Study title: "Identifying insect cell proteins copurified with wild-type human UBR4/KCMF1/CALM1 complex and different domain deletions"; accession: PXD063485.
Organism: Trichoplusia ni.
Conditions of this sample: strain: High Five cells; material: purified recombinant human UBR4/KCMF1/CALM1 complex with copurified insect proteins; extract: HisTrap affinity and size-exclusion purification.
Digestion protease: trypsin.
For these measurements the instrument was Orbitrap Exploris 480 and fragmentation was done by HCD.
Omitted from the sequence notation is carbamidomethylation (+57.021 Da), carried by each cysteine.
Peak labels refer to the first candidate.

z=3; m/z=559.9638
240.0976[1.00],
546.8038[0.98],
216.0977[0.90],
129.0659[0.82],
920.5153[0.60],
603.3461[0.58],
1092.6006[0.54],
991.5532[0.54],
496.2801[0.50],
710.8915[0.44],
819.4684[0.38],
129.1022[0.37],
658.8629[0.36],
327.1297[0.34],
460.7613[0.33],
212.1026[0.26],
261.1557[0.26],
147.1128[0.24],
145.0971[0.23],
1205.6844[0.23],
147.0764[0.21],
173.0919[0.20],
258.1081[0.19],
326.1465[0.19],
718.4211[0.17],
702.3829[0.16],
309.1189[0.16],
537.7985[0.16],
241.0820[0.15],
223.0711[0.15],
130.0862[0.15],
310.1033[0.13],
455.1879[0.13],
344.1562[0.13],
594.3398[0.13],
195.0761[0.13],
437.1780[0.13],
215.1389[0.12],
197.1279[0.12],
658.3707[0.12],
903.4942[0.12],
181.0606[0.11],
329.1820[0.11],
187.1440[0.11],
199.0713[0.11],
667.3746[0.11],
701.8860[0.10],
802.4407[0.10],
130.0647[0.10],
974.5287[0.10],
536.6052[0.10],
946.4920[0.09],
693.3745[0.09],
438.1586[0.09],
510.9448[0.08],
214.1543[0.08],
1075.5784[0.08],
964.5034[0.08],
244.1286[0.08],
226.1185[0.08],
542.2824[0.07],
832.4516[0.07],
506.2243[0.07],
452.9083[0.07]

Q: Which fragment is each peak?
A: 129.1022 = y1-H2O, 130.0862 = y1-NH3, 145.0971 = internal TA-CO, 147.1128 = y1, 173.0919 = internal TA, 187.1440 = internal LT-CO, 197.1279 = internal LT-H2O, 215.1389 = internal LT, 216.0977 = internal QS, 240.0976 = b2-H2O, 241.0820 = b2-NH3, 244.1286 = y2-NH3, 258.1081 = b2, 261.1557 = y2, 326.1465 = internal QSQ-H2O, 327.1297 = b3-H2O, 329.1820 = internal SQL, 344.1562 = internal QSQ, 455.1879 = b4-H2O, 460.7613 = y8^2+, 496.2801 = y9^2+, 537.7985 = y10-H2O^2+, 546.8038 = y10^2+, 594.3398 = y11-H2O^2+, 603.3461 = y11^2+, 658.3707 = y12-H2O^2+, 658.8629 = y12-NH3^2+, 667.3746 = y12^2+, 701.8860 = y13-H2O^2+, 702.3829 = y13-NH3^2+, 710.8915 = y13^2+, 718.4211 = y6, 802.4407 = y7-NH3, 819.4684 = y7, 903.4942 = y8-NH3, 920.5153 = y8, 974.5287 = y9-NH3, 991.5532 = y9, 1075.5784 = y10-NH3, 1092.6006 = y10, 1205.6844 = y11

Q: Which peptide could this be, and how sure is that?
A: EQSQLTATTTRTVNK (99%)

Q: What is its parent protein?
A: Pre-mRNA-processing-splicing factor 8 (LOC113502029, A0A7E5WFK0), residues 2062 to 2076.